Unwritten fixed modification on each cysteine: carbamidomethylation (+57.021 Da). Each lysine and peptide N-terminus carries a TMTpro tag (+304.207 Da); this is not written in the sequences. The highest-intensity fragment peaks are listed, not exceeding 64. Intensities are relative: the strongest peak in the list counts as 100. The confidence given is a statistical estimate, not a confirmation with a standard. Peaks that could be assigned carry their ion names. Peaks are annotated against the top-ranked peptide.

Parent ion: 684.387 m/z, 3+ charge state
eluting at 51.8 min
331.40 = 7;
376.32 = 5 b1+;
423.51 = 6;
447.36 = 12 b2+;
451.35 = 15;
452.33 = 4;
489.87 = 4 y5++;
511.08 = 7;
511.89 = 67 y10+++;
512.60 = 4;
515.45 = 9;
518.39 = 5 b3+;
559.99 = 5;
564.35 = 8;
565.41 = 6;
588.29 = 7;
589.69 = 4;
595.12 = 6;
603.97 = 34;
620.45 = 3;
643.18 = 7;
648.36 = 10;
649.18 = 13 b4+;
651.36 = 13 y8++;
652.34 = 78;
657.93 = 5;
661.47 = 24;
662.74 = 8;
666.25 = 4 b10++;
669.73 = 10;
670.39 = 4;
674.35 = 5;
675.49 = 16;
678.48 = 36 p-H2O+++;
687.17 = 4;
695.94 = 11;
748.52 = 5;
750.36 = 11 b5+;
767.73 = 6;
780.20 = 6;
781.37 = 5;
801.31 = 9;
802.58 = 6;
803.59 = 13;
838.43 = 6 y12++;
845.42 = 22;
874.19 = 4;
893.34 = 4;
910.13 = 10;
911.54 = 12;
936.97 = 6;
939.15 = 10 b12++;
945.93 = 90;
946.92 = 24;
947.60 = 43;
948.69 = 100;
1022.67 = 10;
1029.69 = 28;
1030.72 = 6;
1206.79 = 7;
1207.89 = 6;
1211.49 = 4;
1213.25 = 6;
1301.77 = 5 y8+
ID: AAAMTPPEEELKR
Match probability: 90%
Other contenders: nothing close
Modified residues: only the fixed ones; Elemental formula: C77[13C]14H153N19[15N]4O27S; Calculated mass: 2050.1378 Da; Share of listed intensity explained: 21%; Protein match: Rab3 GTPase-activating protein catalytic subunit (RAB3GAP1, Q15042); Protein positions: 904-916; Species: Homo sapiens; Residues whose order the peaks leave open: P6-E8, L11-K12

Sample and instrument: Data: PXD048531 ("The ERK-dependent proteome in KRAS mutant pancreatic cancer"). The analysed material came from Homo sapiens. Proteolysis: trypsin. Spectra were acquired by CID fragmentation; the instrument was Orbitrap Fusion Lumos. Fragment tolerance: 0.5 m/z.